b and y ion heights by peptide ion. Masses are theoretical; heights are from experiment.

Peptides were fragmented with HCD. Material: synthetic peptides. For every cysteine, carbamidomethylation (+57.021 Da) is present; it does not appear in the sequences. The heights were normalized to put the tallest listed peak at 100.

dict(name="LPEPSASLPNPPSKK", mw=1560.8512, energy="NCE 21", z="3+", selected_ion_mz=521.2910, ions={
    147.113: (1, "y1"),
    211.144: (9, "b2"),
    278.676: (15, "y5++"),
    340.187: (13, "b3"),
    384.224: (100, "y7++"),
    440.766: (3, "y8++"),
    459.293: (6, "y4"),
    556.345: (41, "y5"),
    563.317: (3, "y11++"),
    595.309: (3, "b6"),
    611.843: (52, "y12++"),
    670.388: (9, "y6"),
    676.364: (28, "y13++"),
    682.341: (30, "b7"),
    724.891: (43, "y14++"),
    767.441: (34, "y7"),
    795.425: (56, "b8"),
    1006.520: (9, "b10")
})

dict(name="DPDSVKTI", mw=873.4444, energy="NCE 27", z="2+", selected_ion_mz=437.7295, ions={
    132.102: (26, "y1"),
    213.087: (43, "b2"),
    233.150: (33, "y2"),
    328.114: (26, "b3"),
    361.245: (40, "y3"),
    372.182: (6, "b7++"),
    380.216: (100, "y7++"),
    415.146: (14, "b4"),
    460.313: (15, "y4"),
    514.214: (7, "b5"),
    547.345: (29, "y5"),
    642.309: (6, "b6"),
    662.372: (61, "y6"),
    743.357: (17, "b7"),
    759.425: (4, "y7")
})

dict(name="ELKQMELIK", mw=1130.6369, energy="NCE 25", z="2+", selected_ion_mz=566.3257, ions={
    147.113: (66, "y1"),
    243.134: (12, "b2"),
    260.197: (24, "y2"),
    371.229: (5, "b3"),
    373.281: (20, "y3"),
    380.189: (2, "b6++"),
    436.731: (2, "b7++"),
    445.262: (100, "y7++"),
    499.287: (7, "b4"),
    501.804: (90, "y8++"),
    630.328: (9, "b5"),
    633.364: (40, "y5"),
    759.371: (7, "b6"),
    761.423: (67, "y6"),
    872.455: (12, "b7"),
    889.518: (35, "y7"),
    985.539: (14, "b8")
})

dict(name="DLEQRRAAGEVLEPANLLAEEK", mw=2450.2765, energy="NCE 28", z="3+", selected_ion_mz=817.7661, ions={
    147.113: (6, "y1"),
    229.118: (3, "b2"),
    276.155: (5, "y2"),
    405.198: (2, "y3"),
    476.235: (3, "y4"),
    563.784: (2, "b10++"),
    589.319: (1, "y5"),
    613.318: (1, "b11++"),
    669.860: (2, "b12++"),
    734.381: (9, "b13++"),
    818.426: (100, "b15++"),
    875.448: (7, "b16++"),
    931.990: (5, "b17++"),
    984.536: (2, "y9"),
    988.532: (4, "b18++"),
    1024.050: (3, "b19++"),
    1088.572: (6, "b20++"),
    1153.093: (3, "b21++")
})

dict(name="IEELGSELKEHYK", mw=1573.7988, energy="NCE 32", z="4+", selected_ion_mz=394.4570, ions={
    147.113: (77, "y1"),
    243.134: (72, "b2"),
    288.642: (2, "y4++"),
    310.176: (60, "y2"),
    345.182: (7, "y8+++"),
    352.690: (10, "y5++"),
    364.189: (2, "y9+++"),
    372.177: (28, "b3"),
    409.232: (25, "y6++"),
    447.235: (30, "y3"),
    473.753: (10, "y7++"),
    500.271: (3, "b9++"),
    517.269: (23, "y8++"),
    545.780: (100, "y9++"),
    576.278: (37, "y4"),
    602.322: (19, "y10++"),
    704.373: (43, "y5"),
    817.457: (29, "y6"),
    946.499: (7, "y7"),
    1033.531: (3, "y8"),
    1090.553: (7, "y9")
})

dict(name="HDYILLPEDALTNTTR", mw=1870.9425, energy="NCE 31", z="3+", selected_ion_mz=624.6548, ions={
    175.119: (8, "y1"),
    253.093: (15, "b2"),
    276.167: (3, "y2"),
    321.666: (2, "b5++"),
    377.214: (7, "y3"),
    378.208: (1, "b6++"),
    416.156: (22, "b3"),
    491.257: (32, "y4"),
    529.241: (49, "b4"),
    548.769: (2, "b9++"),
    559.278: (55, "y10++"),
    592.305: (84, "y5"),
    642.325: (100, "b5"),
    691.354: (2, "b12++"),
    705.389: (45, "y6"),
    755.409: (98, "b6"),
    776.426: (30, "y7"),
    891.453: (54, "y8"),
    1020.496: (31, "y9"),
    1096.531: (6, "b9"),
    1117.548: (49, "y10"),
    1167.568: (11, "b10")
})

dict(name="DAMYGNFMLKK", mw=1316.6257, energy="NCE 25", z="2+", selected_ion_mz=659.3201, ions={
    147.113: (16, "y1"),
    187.071: (40, "b2"),
    275.208: (19, "y2"),
    318.112: (68, "b3"),
    388.292: (11, "y3"),
    419.236: (2, "y7++"),
    481.175: (8, "b4"),
    500.768: (42, "y8++"),
    519.332: (7, "y4"),
    538.197: (2, "b5"),
    566.288: (100, "y9++"),
    601.807: (39, "y10++"),
    652.240: (2, "b6"),
    666.401: (8, "y5"),
    780.444: (11, "y6"),
    799.308: (4, "b7"),
    837.465: (92, "y7"),
    930.348: (3, "b8"),
    1000.528: (91, "y8"),
    1043.432: (4, "b9"),
    1131.569: (19, "y9"),
    1171.527: (1, "b10")
})

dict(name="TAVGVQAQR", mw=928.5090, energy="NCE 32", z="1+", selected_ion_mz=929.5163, ions={
    175.119: (100, "y1"),
    329.182: (53, "b4"),
    374.215: (19, "y3"),
    428.250: (32, "b5"),
    502.273: (16, "y4"),
    627.346: (20, "b7"),
    658.363: (14, "y6"),
    828.469: (26, "y8")
})

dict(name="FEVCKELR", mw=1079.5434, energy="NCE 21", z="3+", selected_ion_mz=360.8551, ions={
    175.119: (3, "y1"),
    273.174: (2, "y4++"),
    277.118: (17, "b2"),
    288.203: (13, "y2"),
    353.189: (30, "y5++"),
    376.187: (2, "b3"),
    402.723: (100, "y6++"),
    417.246: (12, "y3"),
    467.245: (79, "y7++"),
    545.341: (14, "y4"),
    705.371: (10, "y5")
})

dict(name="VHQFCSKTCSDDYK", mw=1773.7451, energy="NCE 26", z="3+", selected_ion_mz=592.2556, ions={
    147.113: (11, "y1"),
    237.135: (77, "b2"),
    310.176: (98, "y2"),
    365.193: (20, "b3"),
    425.203: (8, "y3"),
    444.674: (5, "y7++"),
    494.737: (3, "b8++"),
    512.262: (6, "b4"),
    552.237: (1, "y9++"),
    574.752: (5, "b9++"),
    618.268: (1, "b10++"),
    627.262: (5, "y5"),
    632.253: (7, "y10++"),
    672.292: (4, "b5"),
    675.782: (9, "b11++"),
    705.787: (32, "y11++"),
    733.295: (100, "b12++"),
    759.324: (5, "b6"),
    769.816: (99, "y12++"),
    787.293: (11, "y6"),
    814.827: (4, "b13++"),
    838.346: (7, "y13++"),
    887.419: (4, "b7"),
    888.340: (16, "y7"),
    1016.435: (1, "y8"),
    1103.467: (3, "y9"),
    1263.498: (1, "y10")
})

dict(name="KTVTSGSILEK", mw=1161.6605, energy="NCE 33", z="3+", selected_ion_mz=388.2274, ions={
    147.113: (100, "y1"),
    230.150: (9, "b2"),
    259.153: (4, "b5++"),
    276.155: (30, "y2"),
    329.218: (13, "b3"),
    389.239: (62, "y3"),
    430.266: (6, "b4"),
    444.263: (2, "b9++"),
    502.324: (19, "y4"),
    517.298: (4, "b5"),
    574.320: (9, "b6"),
    589.356: (15, "y5"),
    646.377: (13, "y6"),
    661.352: (17, "b7"),
    733.409: (9, "y7")
})

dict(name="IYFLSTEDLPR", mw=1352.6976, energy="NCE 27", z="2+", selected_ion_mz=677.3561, ions={
    175.119: (2, "y1"),
    272.172: (16, "y2"),
    277.155: (85, "b2"),
    385.256: (13, "y3"),
    424.223: (53, "b3"),
    500.283: (9, "y4"),
    537.307: (5, "b4"),
    539.282: (6, "y9++"),
    620.814: (3, "y10++"),
    624.339: (1, "b5"),
    629.325: (12, "y5"),
    730.373: (28, "y6"),
    817.405: (100, "y7"),
    930.489: (55, "y8"),
    969.456: (1, "b8"),
    1077.557: (89, "y9"),
    1240.621: (9, "y10")
})